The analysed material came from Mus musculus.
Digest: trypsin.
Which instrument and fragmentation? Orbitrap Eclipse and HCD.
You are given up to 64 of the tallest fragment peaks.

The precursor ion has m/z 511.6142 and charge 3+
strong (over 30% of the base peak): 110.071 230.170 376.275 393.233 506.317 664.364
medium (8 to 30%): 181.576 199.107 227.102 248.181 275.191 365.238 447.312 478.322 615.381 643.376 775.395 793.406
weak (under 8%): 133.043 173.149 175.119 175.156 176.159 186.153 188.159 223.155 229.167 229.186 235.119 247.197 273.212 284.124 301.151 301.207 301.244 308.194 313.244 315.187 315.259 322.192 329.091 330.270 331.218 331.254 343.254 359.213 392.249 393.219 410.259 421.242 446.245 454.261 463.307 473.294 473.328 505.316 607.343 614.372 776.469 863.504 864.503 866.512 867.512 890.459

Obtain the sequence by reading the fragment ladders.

For the precursor at m/z 511.6142 in charge state 3+, the neutral mass is 1531.821 Da.

y fragments, read from the C-terminus, starting with one water and one proton (19.018):
y1 376.275: +357.257 = K(+229.16)
y2 447.312: +71.037 = A
y3 607.343: +160.031 = C(+57.02)
y4 664.364: +57.021 = G
y5 793.406: +129.042 = E
y6 890.459: +97.053 = P
From the last y ion to the intact peptide (MH+): 642.37 = a gap, not read here

For the b series, read from the N-terminus and start from a proton (1.007):
b1 393.233: +392.226 = Y with the terminal +229.16
b2 506.317: +113.084 = L/I
b3 643.376: +137.059 = H

The assignment is [TMT6plex]-YIHPEGC[Carbamidomethyl]AK[TMT6plex], and calculation gives its mass as 1531.822 Da. The mass differences alone cannot distinguish L from I.

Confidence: secure
Annotated peaks:
mz,ion
376.275,y1
447.312,y2
607.343,y3
664.364,y4
793.406,y5
890.459,y6
393.233,b1
506.317,b2
643.376,b3
322.192,b3++
775.395,y5-H2O
365.238,a1
478.322,a2
615.381,a3
199.107,int PE-CO
227.102,int PE
235.119,int HP
284.124,int PEG
110.071,imm H
133.043,imm C(cam)
230.170,cleaved tag